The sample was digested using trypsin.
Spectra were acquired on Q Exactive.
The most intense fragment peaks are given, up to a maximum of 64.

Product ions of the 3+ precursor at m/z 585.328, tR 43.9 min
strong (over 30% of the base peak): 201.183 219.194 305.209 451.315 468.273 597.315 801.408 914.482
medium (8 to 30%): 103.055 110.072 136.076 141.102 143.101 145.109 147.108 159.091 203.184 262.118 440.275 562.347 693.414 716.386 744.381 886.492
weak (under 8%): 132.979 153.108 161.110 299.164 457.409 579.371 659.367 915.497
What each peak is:
801.408 b4
451.315 y1
597.315 b2
468.273 b1
305.209 cleaved tag
914.482 b5
562.347 y2-NH3
744.381 b3
136.076 imm. Y
693.414 y3
440.275 a1
716.386 a3
886.492 a5
262.118 FN internal
579.371 y2
Potential peptides:
1. (itraq8)-YEFGIFNQK(itraq8) (confidence 99%)
Molecular formula: C69[13C]14H124N18[15N]2O21
Theoretical neutral mass: 1752.9660 Da
Share of listed intensity explained: 63%
Protein: Glycogen phosphorylase, muscle form (PYGM, P00489)
Species: Oryctolagus cuniculus
Measured neutral mass: 1752.962 Da
Order not fixed by the main ion series: none